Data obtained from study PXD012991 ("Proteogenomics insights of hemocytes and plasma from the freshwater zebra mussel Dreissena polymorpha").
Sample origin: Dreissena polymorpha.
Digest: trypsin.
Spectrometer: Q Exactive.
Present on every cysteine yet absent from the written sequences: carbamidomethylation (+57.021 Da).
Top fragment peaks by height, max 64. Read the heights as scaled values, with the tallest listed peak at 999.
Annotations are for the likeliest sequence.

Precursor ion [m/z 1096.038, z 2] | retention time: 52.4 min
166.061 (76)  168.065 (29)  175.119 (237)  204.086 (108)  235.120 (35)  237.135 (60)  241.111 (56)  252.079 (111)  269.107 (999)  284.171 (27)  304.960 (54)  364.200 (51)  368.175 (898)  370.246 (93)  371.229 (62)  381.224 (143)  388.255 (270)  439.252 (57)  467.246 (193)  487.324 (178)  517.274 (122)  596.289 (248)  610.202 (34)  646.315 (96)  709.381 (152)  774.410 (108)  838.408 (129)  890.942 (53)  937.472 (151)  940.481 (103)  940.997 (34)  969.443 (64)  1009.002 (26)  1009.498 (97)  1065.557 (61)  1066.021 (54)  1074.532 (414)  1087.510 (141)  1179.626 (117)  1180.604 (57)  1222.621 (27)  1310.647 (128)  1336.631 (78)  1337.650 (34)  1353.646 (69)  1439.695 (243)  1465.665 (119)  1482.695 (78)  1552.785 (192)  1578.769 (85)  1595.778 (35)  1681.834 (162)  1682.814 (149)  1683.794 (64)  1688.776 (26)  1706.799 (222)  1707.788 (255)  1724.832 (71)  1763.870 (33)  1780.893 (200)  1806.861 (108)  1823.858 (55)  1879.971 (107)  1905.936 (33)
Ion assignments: 175.119 y1 +R | 517.274 y4 +NLD | 646.315 y5 +E | 774.410 y6 +K | 937.472 y7 +Y | 1222.621 y9 +NK[+43.0058] | 1353.646 y10 +M | 1482.695 y11 +E | 1595.778 y12 +I | 1724.832 y13 +E | 269.107 b2 +MH | 368.175 b3 +V | 467.246 b4 +V | 596.289 b5 +E | 709.381 b6 +I | 838.408 b7 +E | 969.443 b8 +M | 1336.631 y10-NH3 | 1465.665 y11-NH3 | 1578.769 y12-NH3 | 1706.799 y13-H2O | 1707.788 y13-NH3 | 1806.861 y14-NH3 | 1905.936 y15-NH3 | 241.111 a2 | 439.252 a4 | 1087.510 precursor-NH3 2+ | 237.135 int. HV
Candidate peptides:
1) MHVVEIEMNK[+43.0058]YKENLDR (80%)
Neutral mass: 2190.061 Da